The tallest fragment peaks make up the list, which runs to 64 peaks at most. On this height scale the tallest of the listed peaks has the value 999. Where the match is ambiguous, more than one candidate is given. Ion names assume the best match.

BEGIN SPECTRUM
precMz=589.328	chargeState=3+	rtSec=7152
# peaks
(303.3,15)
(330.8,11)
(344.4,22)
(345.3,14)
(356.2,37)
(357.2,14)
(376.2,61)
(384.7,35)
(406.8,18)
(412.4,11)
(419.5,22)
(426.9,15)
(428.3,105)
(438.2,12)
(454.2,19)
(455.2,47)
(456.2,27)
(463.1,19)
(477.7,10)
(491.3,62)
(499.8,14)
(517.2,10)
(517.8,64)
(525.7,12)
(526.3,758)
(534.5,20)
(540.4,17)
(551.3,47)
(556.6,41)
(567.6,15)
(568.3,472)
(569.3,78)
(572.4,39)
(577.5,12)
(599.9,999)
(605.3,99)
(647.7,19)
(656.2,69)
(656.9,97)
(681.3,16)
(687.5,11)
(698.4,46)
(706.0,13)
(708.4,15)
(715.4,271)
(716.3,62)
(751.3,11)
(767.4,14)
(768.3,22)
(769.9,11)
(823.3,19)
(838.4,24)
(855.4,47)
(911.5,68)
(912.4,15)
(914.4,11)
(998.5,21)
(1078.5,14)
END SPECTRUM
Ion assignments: y1 376.2; y2 491.3; y3 605.3; y4 768.3; y4++ 384.7; y5 855.4; y5++ 428.3; y7++ 526.3; y8++ 599.9; y9++ 656.2; b3 356.2; b4 455.2; b5 568.3; b6 715.4; b8 911.5; b9 998.5; y5-NH3 838.4; b5-NH3 551.3; b6-NH3 698.4; b10-H2O++ 572.4; b5 isotope 569.3; b6 isotope 716.3; b8 isotope 912.4
Putative IDs:
1) LNQVIFPVSYNDK[TMT6plex], 99%
Modified residues: a TMT 6/10/11-plex tag on K13; Molecular formula: C79[13C]4H129N18[15N]O23; Intensity explained: 84%; Protein match: N-alpha-acetyltransferase 50 (NAA50, Q9GZZ1); Protein positions: 22-34; Neutral mass: 1764.962 Da; Order not fixed by the main ion series: L1-Q3, P7-V8

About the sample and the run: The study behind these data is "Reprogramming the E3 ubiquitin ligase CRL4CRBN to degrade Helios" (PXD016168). Sample origin: Homo sapiens. The protease used was trypsin. Note that the data were acquired on Orbitrap Fusion Lumos with CID fragmentation. Expect fragment mass errors of up to 0.5 m/z.